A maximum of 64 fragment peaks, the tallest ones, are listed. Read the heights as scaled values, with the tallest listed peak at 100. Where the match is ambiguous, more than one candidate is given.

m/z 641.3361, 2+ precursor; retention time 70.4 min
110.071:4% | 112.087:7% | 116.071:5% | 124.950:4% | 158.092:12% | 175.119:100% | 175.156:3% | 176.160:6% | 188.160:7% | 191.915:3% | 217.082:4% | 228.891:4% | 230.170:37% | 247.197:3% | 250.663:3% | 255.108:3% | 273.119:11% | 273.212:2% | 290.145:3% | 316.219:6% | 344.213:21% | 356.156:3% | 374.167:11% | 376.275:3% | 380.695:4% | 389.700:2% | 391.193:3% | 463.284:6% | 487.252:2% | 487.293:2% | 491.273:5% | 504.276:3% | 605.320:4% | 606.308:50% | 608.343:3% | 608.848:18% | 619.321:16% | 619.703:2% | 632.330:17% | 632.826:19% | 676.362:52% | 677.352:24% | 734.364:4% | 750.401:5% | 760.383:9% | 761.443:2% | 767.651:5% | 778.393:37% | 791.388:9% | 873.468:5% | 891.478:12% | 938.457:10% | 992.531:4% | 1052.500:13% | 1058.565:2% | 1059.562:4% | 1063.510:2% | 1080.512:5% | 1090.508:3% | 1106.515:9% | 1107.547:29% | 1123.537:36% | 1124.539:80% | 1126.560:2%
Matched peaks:
  175.12 y1
  290.15 y2
  391.19 y3
  504.28 y4
  605.32 y5
  676.36 y6
  791.39 y7
  938.46 y8
  344.21 b1
  606.31 b3
  677.35 b4
  778.39 b5
  891.48 b6
  992.53 b7
  1107.55 b8
  158.09 y1-NH3
  273.12 y2-NH3
  374.17 y3-NH3
  487.25 y4-NH3
  760.38 b5-H2O
  873.47 b6-H2O
  316.22 a1
  463.28 a2
  750.40 a5
  632.33 precursor-H2O 2+
  632.83 precursor-NH3 2+
  217.08 int. TD
  112.09 imm(R-NH3)
  230.17 whole tag
Suggested sequence: [TMT6plex]-NFDATITDR
Confidence in the match: very strong, 99%
Theoretical neutral mass: 1280.6564 Da
Share of listed intensity explained: 65%
Cleavages seen: 8 of 8
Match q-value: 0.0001
Neutral mass: 1280.658 Da
Residues whose order the peaks leave open: none

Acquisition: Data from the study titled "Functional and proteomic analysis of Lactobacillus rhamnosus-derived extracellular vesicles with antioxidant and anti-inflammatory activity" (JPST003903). Sample species: Lacticaseibacillus rhamnosus. Vesicles lysed in 8 M urea, reduced with DTT, alkylated with iodoacetamide, trypsin digested, C18 desalted, TMT 6-plex labelled and pooled; nano-LC on PepMap C18 50 cm, 180 min gradient, Orbitrap Exploris 480. Sample conditions: strain: BS-Pro-8 (KCTC 15876BP); material: bacterial vesicles (extracellular vesicles and cell-derived vesicles, pooled); method: TMT 6-plex, nano-LC C18, Orbitrap Exploris 480; tmt channels: extracellular vesicles and cell-derived vesicles. Digestion protease: trypsin. The fragments were produced by HCD.